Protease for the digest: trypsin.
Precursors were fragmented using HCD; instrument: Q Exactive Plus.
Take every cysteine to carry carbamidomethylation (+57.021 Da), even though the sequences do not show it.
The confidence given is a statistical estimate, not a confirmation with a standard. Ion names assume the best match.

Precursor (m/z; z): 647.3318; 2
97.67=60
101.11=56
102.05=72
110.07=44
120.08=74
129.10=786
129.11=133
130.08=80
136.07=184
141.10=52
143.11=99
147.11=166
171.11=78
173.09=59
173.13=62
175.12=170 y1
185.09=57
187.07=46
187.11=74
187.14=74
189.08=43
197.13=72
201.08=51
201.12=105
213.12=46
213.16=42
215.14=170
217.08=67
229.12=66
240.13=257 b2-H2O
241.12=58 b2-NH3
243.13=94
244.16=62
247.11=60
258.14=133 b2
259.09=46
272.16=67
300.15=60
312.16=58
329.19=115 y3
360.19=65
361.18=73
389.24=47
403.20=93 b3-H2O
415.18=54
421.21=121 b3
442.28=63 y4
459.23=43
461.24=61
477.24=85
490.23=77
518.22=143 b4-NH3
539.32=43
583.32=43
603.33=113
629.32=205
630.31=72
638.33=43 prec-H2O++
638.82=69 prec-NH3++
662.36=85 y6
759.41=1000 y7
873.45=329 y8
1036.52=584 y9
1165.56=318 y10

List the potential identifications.
1. KEYNPGYIGPR, confident, 99%

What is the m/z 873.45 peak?
That's y8 at m/z 873.45, in other words the last 8 residues (NPGYIGPR), charge 1+.